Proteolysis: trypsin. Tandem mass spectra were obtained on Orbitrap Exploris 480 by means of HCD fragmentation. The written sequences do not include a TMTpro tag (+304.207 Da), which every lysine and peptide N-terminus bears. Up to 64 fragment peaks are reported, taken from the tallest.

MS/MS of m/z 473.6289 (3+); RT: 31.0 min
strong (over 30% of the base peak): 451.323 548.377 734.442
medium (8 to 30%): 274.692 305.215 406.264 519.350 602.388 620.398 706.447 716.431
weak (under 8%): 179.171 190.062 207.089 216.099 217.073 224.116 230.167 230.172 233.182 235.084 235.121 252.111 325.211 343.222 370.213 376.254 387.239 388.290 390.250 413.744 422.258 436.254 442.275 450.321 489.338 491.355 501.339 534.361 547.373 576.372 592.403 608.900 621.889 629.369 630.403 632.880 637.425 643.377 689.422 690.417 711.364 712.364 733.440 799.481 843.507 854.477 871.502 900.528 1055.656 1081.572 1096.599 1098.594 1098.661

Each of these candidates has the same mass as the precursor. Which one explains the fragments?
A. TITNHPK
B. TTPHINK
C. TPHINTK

Chosen: A (TITNHPK). How many b and y ions does each candidate match? 12 for A, 2 for B and 3 for C.

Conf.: 0.99
Matched peaks: internal-TN at 216.099; internal-NH-28 at 224.116; internal-HP at 235.121; internal-NH at 252.111; y2^2 at 274.692; whole tag at 305.215; y3^2 at 343.222; b1 at 406.264; b5^2 at 436.254; y1 at 451.323; a2 at 491.355; b2-18 at 501.339; b2 at 519.350; y2 at 548.377; a3 at 592.403; b3-18 at 602.388; b3 at 620.398; a4 at 706.447; b4-18 at 716.431; b4 at 734.442; y4 at 799.481; a5 at 843.507; b5-17 at 854.477; b5 at 871.502; y5 at 900.528